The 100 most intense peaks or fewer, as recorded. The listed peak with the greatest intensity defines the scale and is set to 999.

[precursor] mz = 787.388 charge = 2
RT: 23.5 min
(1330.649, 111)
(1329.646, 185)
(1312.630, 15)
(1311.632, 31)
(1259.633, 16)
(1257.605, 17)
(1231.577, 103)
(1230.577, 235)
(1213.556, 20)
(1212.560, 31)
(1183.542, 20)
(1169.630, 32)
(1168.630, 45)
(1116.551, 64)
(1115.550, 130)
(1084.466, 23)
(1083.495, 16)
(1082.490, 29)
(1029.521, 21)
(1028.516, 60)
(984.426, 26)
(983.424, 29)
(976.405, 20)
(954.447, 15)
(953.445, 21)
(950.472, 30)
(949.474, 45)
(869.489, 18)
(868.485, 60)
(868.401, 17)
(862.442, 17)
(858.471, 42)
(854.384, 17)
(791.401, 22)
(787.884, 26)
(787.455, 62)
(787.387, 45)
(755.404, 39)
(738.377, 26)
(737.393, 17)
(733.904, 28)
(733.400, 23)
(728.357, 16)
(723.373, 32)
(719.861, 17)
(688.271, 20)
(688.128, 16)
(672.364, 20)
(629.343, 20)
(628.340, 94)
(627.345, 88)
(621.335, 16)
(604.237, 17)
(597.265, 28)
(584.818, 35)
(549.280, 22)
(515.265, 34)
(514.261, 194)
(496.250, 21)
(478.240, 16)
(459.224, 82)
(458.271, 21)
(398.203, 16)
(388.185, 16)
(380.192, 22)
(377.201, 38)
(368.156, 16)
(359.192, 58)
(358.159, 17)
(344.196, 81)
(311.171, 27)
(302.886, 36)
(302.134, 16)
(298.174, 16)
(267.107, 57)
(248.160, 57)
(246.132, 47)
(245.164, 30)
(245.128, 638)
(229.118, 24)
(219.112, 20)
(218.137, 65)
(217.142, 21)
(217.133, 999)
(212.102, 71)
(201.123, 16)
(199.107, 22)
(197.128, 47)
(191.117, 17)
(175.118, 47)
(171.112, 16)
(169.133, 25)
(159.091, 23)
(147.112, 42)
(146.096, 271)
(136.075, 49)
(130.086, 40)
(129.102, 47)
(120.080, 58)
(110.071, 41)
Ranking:
1. [Delta:H(2)C(2)]-AFVDSC[Carbamidomethyl]LQLHETK (confidence 80%)
2. anything else (confidence 20%)
Neutral mass: 1572.761 Da
Identified fragments: a2 (217.13); b2 (245.13); y10 (1230.58); y4 (514.26); y11 (1329.65); y9 (1115.55); y11 isotope (1330.65); y10 isotope (1231.58); y5 (627.35); b4 (459.22); b3 (344.20); a2 isotope (218.14); y9 isotope (1116.55); y7 (868.49); y8 (1028.52); Imm-F (120.08); y3-H2O (359.19); y2 (248.16); HE internal (267.11); y1-H2O (129.10); b2 isotope (246.13); precursor^2+ (787.39); y1 (147.11); Imm-H (110.07); y1-NH3 (130.09); y6 (755.40); y3 (377.20); C[Carbamidomethyl]LQL internal (515.27); y11-H2O (1311.63); y10-H2O (1212.56); precursor^2+ isotope (787.88); y6-NH3 (738.38); LHE internal (380.19); y4-H2O (496.25); y8 isotope (1029.52); y10-H2O isotope (1213.56); b6-H2O (688.27); y7 isotope (869.49); y6-H2O (737.39); VDS internal (302.13); HET internal (368.16); y11-H2O isotope (1312.63)

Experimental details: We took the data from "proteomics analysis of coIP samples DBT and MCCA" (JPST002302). The sample derives from Mus musculus. The digest was prepared with trypsin. Measured on Q Exactive (HCD).